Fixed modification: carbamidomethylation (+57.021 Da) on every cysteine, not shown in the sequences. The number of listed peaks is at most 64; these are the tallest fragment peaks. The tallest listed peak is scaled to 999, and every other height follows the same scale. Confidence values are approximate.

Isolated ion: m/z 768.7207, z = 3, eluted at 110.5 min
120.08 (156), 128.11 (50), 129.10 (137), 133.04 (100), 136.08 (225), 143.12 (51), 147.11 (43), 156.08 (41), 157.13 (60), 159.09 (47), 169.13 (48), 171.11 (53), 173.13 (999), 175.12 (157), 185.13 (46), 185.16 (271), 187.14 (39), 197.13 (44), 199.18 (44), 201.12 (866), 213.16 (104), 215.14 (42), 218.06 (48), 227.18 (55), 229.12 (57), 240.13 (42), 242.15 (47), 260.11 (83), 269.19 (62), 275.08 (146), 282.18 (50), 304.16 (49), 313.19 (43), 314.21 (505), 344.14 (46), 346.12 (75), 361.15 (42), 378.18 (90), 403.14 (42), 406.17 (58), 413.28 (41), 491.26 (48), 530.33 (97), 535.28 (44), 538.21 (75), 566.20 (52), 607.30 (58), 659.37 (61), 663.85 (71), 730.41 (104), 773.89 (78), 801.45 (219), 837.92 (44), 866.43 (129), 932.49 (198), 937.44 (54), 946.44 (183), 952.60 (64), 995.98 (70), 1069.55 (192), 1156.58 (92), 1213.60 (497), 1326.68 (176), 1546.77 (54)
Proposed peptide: SILVCGGAGYIGSHMAAELLER, probability 0.99
Modifications: only the fixed ones | Theoretical neutral mass: 2303.1402 Da | Precursor error: +0.0 ppm | Intensity explained: 80% | Bond coverage: 17 of 21 | Residues whose order the peaks leave open: S1-I2, G7-A8, G9-Y10
Peak labels: 133.04 Imm-C(cam); 136.08 Imm-Y; 143.12 int IG-CO; 171.11 int IG; 173.13 a2; 175.12 y1; 185.16 int LV-CO; 199.18 int IL-CO; 201.12 b2; 213.16 int LV; 218.06 int CG; 227.18 int IL; 260.11 int VC; 275.08 int CGG; 304.16 y2; 314.21 b3; 346.12 int CGGA; 413.28 b4; 530.33 y4; 535.28 y9++; 607.30 y11++; 659.37 y5; 663.85 y12++; 730.41 y6; 773.89 y14++; 801.45 y7; 837.92 y16++; 866.43 y17++; 932.49 y8; 937.44 y18-H2O++; 946.44 y18++; 995.98 y19++; 1069.55 y9; 1156.58 y10; 1213.60 y11; 1326.68 y12; 1546.77 y14

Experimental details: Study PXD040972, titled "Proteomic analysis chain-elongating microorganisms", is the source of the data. Sample details: organism: Clostridium kluyveri-dominated enrichment culture; material: cell pellet; medium: mineral medium. The sample was digested using trypsin. These are HCD spectra acquired on Q Exactive.